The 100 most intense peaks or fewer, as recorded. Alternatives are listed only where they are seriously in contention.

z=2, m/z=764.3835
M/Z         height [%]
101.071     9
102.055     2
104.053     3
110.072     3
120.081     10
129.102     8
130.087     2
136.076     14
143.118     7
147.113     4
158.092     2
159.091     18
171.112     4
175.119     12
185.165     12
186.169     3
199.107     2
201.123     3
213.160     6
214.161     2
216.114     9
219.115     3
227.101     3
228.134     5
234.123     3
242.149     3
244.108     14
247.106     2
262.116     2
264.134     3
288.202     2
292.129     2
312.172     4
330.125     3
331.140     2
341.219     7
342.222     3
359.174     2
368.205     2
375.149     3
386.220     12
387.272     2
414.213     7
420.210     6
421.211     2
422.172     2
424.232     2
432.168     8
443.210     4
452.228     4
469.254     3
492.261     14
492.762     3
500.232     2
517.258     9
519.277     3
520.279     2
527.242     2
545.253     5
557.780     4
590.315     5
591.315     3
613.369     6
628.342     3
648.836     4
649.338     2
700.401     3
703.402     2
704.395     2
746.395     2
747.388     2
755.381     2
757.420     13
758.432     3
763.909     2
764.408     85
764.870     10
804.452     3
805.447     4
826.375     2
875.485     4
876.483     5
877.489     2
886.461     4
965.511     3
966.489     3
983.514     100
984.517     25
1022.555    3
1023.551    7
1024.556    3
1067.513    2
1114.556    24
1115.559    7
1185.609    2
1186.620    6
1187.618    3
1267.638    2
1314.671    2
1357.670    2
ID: GIGWMPEGSPEVLR
Certainty: 99%
Modifications: none; Precursor error: -1.8 ppm; Protein match: Nebulin (Neb, A0A571BF58); Protein positions: 4603-4616; Taxon: Mus musculus; Residues whose order the peaks leave open: G1-I2, P10-E11
Explained peaks: 175.119 -> y(1) | 288.202 -> y(2) | 387.272 -> y(3) | 613.369 -> y(5) | 700.401 -> y(6) | 757.420 -> y(7) | 886.461 -> y(8) | 983.514 -> y(9) | 492.261 -> y(9)^2 | 1114.556 -> y(10) | 557.780 -> y(10)^2 | 171.112 -> b(2) | 228.134 -> b(3) | 414.213 -> b(4) | 545.253 -> b(5) | 158.092 -> y(1)-17 | 965.511 -> y(9)-18 | 966.489 -> y(9)-17 | 527.242 -> b(5)-18 | 143.118 -> a(2) | 386.220 -> a(4) | 517.258 -> a(5) | 755.381 -> precursor-18^2 | 199.107 -> internal PE-28 | 216.114 -> internal GW-28 | 227.101 -> internal PE | 244.108 -> internal GW | 375.149 -> internal GWM | 102.055 -> imm(E) | 104.053 -> imm(M) | 159.091 -> imm(W) | 492.762 -> y(9)^2+i | 984.517 -> y(9)+i | 1115.559 -> y(10)+i
Another precursor seems to contribute: VIQYFATIAVTGDK, charge 2, m/z 763.42; its peaks: 147.113 -> y(1) | 213.160 -> b(2) | 341.219 -> b(3) | 420.210 -> y(4) | 519.277 -> y(5) | 590.315 -> y(6) | 703.402 -> y(7) | 875.485 -> y(9) | 1022.555 -> y(10) | 1185.609 -> y(11)

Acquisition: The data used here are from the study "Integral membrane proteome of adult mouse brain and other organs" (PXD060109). Sample from Mus musculus. Recorded for this sample: genotype: wild type; material: skeletal muscle; extract: integral membrane fraction (carbonate-extracted); time: adult. Cleavage enzyme: trypsin.